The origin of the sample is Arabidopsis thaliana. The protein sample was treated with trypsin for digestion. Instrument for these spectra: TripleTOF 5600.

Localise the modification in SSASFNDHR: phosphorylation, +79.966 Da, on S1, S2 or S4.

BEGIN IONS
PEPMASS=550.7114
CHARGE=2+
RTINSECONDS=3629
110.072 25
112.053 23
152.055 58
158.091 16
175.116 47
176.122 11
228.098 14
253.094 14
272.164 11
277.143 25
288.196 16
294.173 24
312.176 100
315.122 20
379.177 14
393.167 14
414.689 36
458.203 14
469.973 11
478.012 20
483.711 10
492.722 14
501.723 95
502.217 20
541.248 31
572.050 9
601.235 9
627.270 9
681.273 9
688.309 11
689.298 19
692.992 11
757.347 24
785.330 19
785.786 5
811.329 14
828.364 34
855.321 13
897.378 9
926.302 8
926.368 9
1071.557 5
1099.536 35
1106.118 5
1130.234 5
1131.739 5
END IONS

y6 at 855.321 and y7 at 926.368 can be matched with the modification on S4, but not with it on S2. The fragment evidence, y6 at 855.321 and y7 at 926.368, agrees with S4 but not with S1. Answer: S4 (SSAS[+79.9663]FNDHR).

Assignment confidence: near certain, 99%
Peak identities: y2 = 312.176 | prec-H3PO4(2+) = 501.723 | y1 = 175.116 | y7-H3PO4(2+) = 414.689 | y7-H3PO4 = 828.364 | y4 = 541.248 | H immonium = 110.072 | y6-H3PO4 = 757.347 | y1-NH3 = 158.091 | b3-H2O = 228.098 | int DH = 253.094 | y6-H3PO4(2+) = 379.177 | y8-H3PO4(2+) = 458.203 | y6 = 855.321 | y5 = 688.309 | y7 = 926.368 | b8 = 926.302